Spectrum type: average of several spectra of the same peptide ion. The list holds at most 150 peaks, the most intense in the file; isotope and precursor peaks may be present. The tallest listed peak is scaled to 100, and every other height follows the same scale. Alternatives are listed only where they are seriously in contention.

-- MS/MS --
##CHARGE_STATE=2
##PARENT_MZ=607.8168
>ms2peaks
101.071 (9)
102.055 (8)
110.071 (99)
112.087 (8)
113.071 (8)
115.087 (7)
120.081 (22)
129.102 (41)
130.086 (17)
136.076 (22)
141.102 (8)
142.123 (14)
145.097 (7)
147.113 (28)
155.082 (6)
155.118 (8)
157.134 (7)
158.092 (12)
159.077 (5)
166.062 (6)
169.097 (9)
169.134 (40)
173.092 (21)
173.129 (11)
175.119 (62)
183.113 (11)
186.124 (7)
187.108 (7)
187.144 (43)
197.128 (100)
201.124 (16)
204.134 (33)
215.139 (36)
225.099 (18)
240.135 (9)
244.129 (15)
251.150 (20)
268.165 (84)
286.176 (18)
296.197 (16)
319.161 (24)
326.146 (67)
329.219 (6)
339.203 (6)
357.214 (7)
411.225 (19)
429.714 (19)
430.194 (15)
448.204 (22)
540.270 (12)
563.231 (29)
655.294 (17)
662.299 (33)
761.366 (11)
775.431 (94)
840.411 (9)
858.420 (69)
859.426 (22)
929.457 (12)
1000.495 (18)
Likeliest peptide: ITAAPVVDEN(deam)GK, almost certain
Modifications: deamidation on N10; Chemical formula: C52H87N13O20; Intensity explained: 60%; Taxon: Escherichia coli
Assigned peaks: imm. E (102.055), y1-H2O+ (129.102), y1-NH3+ (130.086), internal AP-CO (141.102), internal TA-CO (145.097), y1+ (147.113), internal TA-H2O (155.082), internal AP (169.097), internal TA (173.092), y2-H2O+ (186.124), y2-NH3+ (187.108), a2+ (187.144), b2-H2O+ (197.128), y2+ (204.134), b2+ (215.139), internal AAP (240.135), internal TAA (244.129), b3-H2O+ (268.165), b3+ (286.176), internal PVV (296.197), y3+ (319.161), a4+ (329.219), b4-H2O+ (339.203), b4+ (357.214), internal PVVD (411.225), y8++ (429.714), y4-H2O+ (430.194), y4+ (448.204), internal PVVDE (540.270), y5+ (563.231), internal PVVDEN(deam) (655.294), y6+ (662.299), y7+ (761.366), y8-H2O+ (840.411), y8+ (858.420), y8+ 13C (859.426), y9+ (929.457), y10+ (1000.495)

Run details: Taxon: Escherichia coli. Ions fragmented via HCD.